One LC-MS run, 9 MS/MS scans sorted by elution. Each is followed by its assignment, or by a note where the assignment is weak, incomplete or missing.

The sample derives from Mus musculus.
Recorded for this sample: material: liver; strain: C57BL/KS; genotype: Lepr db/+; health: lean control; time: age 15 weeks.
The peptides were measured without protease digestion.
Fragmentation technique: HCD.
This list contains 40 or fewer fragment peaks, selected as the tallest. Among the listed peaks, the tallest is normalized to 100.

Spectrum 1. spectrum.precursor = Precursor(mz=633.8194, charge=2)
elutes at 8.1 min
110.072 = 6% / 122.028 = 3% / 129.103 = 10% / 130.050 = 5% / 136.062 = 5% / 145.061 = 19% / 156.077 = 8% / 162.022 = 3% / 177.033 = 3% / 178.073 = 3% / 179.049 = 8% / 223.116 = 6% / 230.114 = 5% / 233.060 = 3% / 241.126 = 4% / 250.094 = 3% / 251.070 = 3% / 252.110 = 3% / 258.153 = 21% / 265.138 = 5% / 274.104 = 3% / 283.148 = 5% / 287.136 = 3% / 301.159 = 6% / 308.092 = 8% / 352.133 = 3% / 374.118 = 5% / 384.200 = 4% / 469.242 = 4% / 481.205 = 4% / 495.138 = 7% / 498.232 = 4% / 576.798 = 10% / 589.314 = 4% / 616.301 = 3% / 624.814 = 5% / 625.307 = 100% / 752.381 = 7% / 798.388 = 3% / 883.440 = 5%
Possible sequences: {"[Acetyl]-ANRGATRPNGPN": "90%"}
Modifications: acetylation on the N-terminus | Chemical formula: C50H83N21O18
Annotation: 230.114 y2, 287.136 y3, 384.200 b3, 481.205 y5-NH3, 498.232 y5, 624.814 prec-H2O^2+, 625.307 prec-NH3^2+, 752.381 b7-NH3, 883.440 y9

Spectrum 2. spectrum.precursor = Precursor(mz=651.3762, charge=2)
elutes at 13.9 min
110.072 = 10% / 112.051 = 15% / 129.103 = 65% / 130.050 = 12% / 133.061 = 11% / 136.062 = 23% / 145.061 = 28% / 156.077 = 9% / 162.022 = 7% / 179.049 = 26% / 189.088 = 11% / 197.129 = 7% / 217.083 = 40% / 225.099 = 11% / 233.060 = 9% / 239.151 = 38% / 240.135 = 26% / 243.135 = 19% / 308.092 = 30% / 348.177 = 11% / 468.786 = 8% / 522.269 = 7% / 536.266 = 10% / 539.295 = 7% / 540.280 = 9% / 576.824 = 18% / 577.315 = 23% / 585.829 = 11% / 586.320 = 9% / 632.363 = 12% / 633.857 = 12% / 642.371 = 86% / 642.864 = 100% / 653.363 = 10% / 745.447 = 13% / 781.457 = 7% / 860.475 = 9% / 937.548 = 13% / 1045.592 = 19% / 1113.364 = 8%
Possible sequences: {"QKGKDIKGVSEI": "99%"}
Modifications: none | Chemical formula: C56H100N16O19
Annotation: 189.088 internal-SE-CO, 217.083 internal-SE, 239.151 b2-H2O, 240.135 b2-NH3, 243.135 y2-H2O, 348.177 y3, 468.786 b9-H2O^2+, 539.295 b5-H2O, 540.280 b5-NH3, 576.824 b11-H2O^2+, 577.315 b11-NH3^2+, 585.829 b11^2+, 632.363 y6, 642.371 prec-H2O^2+, 642.864 prec-NH3^2+, 653.363 b6-NH3, 745.447 y7, 781.457 b7-NH3, 860.475 y8, 937.548 b9-NH3, 1045.592 y10

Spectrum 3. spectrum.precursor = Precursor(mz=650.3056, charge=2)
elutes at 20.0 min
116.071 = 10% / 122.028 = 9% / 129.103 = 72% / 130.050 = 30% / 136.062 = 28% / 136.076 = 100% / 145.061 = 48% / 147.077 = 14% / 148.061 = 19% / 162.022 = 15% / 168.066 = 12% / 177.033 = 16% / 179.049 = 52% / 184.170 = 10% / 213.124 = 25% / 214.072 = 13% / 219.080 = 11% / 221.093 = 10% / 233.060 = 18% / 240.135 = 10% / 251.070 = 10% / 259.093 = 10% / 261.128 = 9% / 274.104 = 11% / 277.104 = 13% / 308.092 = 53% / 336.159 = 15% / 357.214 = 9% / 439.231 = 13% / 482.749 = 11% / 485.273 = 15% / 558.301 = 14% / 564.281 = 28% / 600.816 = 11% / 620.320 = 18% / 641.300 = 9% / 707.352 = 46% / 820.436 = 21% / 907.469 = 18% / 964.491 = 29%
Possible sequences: {"GDYGSLSGREKM": "99%"}
Modifications: none | Chemical formula: C53H86N16O20S
Annotation: 136.076 imm(Y), 145.061 a2, 261.128 y2-NH3, 482.749 y9^2+, 564.281 y10^2+, 620.320 y5, 641.300 prec-H2O^2+, 707.352 y6, 820.436 y7, 907.469 y8, 964.491 y9

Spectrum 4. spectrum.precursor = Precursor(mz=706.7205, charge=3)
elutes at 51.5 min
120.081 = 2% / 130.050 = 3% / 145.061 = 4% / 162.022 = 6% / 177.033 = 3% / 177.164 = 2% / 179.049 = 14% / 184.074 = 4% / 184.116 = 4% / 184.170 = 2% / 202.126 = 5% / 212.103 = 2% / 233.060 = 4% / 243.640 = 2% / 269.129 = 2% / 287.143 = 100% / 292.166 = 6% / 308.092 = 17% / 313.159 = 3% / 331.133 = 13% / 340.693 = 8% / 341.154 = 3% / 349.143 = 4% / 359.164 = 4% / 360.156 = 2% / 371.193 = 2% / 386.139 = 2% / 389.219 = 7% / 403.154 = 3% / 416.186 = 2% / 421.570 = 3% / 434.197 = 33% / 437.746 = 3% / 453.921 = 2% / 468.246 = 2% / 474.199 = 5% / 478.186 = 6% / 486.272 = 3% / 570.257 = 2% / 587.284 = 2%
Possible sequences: {"PPPPPPPPPPPPPPPPPPPPAS": "60%"}
Annotation: 292.166 b3, 371.193 y4, 389.219 b4, 468.246 y5, 486.272 b5

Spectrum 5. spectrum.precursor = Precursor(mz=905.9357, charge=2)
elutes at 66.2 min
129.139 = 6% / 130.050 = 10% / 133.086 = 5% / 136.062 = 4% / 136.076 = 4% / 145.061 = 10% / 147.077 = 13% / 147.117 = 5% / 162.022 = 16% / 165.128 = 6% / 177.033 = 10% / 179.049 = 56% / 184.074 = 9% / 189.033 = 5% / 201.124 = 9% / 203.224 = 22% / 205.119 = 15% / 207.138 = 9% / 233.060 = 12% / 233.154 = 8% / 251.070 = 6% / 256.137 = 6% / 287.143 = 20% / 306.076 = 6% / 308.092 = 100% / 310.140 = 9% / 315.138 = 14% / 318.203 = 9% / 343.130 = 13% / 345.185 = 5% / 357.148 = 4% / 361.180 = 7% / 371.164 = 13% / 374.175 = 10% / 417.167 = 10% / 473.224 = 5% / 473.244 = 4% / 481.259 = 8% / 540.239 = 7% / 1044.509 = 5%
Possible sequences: {"RSGSAADTQAVADAVTYQ": "60%"}
Annotation: 130.050 y1-NH3, 136.076 imm(Y), 147.077 y1, 310.140 y2, 371.164 b4-NH3, 473.224 b10^2+, 1044.509 b11

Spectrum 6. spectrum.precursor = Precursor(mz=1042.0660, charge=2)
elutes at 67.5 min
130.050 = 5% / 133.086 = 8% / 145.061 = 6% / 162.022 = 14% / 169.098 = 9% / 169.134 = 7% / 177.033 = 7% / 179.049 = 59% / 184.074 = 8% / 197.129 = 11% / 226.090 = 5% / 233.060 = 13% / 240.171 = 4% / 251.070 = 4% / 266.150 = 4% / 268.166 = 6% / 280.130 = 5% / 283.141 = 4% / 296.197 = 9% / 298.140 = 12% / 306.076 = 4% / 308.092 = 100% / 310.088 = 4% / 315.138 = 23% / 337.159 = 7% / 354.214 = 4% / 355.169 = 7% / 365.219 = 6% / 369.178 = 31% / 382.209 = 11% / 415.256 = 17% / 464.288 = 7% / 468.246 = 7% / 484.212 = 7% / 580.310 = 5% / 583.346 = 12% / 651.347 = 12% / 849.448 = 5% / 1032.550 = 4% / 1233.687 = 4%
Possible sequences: {"PANVPPATAAAAPAPVVTAAPASA": "45%", "APGGVTLVPKEDSRFSAPRV": "15%"}
The evidence is split between these peptides.
Annotation for the leading candidate: 169.098 b2, 283.141 b3, 354.214 a4, 382.209 b4, 1032.550 b12

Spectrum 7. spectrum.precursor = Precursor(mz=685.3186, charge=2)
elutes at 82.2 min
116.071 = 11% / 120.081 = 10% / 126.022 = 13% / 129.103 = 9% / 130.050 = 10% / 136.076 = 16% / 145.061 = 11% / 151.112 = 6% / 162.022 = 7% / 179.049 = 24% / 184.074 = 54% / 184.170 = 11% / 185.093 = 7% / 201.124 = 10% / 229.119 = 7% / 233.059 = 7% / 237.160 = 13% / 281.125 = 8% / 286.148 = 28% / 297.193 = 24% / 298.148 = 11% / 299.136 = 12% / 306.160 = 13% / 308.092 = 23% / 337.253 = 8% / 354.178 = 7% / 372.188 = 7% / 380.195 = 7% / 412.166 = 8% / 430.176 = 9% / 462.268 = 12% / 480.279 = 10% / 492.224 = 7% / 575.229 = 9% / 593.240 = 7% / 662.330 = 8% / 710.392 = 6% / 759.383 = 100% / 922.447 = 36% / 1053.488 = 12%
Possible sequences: {"GGTTMYPGIADRM": "99%"}
Modifications: none | Chemical formula: C57H92N16O19S2
Annotation: 136.076 imm(Y), 299.136 b4-H2O, 306.160 y2, 380.195 y7^2+, 430.176 b5-H2O, 492.224 y4, 593.240 b6-H2O, 662.330 y6, 759.383 y7, 922.447 y8, 1053.488 y9

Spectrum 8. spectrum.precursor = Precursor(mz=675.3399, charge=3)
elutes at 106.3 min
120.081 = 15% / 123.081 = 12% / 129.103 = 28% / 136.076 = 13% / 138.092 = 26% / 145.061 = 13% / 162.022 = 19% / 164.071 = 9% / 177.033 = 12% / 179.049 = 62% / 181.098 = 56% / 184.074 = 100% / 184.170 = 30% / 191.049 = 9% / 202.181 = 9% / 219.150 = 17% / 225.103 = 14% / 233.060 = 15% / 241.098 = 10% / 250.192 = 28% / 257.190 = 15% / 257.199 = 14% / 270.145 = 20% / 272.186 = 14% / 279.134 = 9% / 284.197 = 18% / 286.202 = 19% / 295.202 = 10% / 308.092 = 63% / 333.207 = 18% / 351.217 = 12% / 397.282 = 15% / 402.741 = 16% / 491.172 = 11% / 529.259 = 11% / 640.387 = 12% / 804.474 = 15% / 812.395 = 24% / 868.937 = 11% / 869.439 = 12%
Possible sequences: {"SSLLDDMTKNDPFKARVS": "60%"}
Annotation: 120.081 imm(F), 270.145 b3-H2O, 402.741 y7^2+, 804.474 y7, 812.395 y14^2+, 868.937 y15^2+, 869.439 y15^2+ iso1

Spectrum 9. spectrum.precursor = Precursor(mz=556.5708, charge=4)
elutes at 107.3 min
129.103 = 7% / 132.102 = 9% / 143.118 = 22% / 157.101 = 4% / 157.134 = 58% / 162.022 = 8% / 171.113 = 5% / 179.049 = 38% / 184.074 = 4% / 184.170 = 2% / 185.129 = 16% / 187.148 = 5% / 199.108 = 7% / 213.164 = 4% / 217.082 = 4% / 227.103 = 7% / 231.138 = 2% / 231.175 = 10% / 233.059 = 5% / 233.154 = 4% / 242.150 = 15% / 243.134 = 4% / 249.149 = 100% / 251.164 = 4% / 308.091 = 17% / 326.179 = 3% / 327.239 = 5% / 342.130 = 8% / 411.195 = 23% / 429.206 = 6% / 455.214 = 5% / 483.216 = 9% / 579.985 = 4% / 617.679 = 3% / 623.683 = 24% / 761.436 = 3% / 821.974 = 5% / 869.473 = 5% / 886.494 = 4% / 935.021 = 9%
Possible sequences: {"AIGLPEDLIQKGKDIKGVSEI": "90%"}
Modifications: none | Chemical formula: C99H171N25O32
Annotation: 132.102 y1, 157.134 a2, 185.129 b2, 242.150 b3, 243.134 y2-H2O, 342.130 internal-PED, 455.214 internal-LPED, 623.683 y17^3+, 821.974 y15^2+, 886.494 y16^2+, 935.021 y17^2+